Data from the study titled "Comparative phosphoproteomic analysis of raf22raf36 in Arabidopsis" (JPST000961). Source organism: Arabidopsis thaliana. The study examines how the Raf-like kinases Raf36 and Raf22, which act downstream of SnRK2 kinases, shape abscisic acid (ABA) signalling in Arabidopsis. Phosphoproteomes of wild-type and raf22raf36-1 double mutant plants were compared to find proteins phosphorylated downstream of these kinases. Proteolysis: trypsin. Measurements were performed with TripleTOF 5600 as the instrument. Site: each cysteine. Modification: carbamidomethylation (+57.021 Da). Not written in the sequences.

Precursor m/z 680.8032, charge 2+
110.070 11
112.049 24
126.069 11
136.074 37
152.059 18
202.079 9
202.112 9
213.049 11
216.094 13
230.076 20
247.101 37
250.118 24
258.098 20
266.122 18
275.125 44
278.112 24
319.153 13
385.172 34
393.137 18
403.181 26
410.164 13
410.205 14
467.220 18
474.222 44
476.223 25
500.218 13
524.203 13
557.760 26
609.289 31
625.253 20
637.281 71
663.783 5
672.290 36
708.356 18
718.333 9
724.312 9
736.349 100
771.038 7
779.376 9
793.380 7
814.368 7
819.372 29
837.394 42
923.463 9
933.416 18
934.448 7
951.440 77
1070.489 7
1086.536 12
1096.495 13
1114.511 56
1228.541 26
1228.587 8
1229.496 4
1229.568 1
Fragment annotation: b6+ = 736.35, b8+ = 951.44, b5+ = 637.28, b9+ = 1114.51, b2+ = 275.13, b4+ = 474.22, b7+ = 837.39, Y immonium = 136.07, y2+ = 247.10, precursor-NH3++ = 672.29, b3-H2O+ = 385.17, a5+ = 609.29, b3+ = 403.18, b9++ = 557.76, b10+ = 1228.54, b8++ = 476.22, internal NY = 278.11, internal NY-CO = 250.12, y2-NH3+ = 230.08, y5+ = 625.25, internal HQ = 266.12, y3-NH3+ = 393.14, b8-H2O++ = 467.22, a6+ = 708.36, b8-H2O+ = 933.42, b9-H2O+ = 1096.50, y4+ = 524.20, y3+ = 410.16, H immonium = 110.07, b6-H2O+ = 718.33, y6+ = 724.31
Candidate sequences:
* HHQAYVTNYNN - confident, 99%
PTMs: none | Formula: C59H81N19O19 | Monoisotopic mass: 1359.5956 Da | Precursor mass error: -2.8 ppm | Share of listed intensity explained: 78% | Bond coverage: 9 of 10 | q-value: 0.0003 | Cleavage: one end was not made by the enzyme | Residues the ladder does not order: none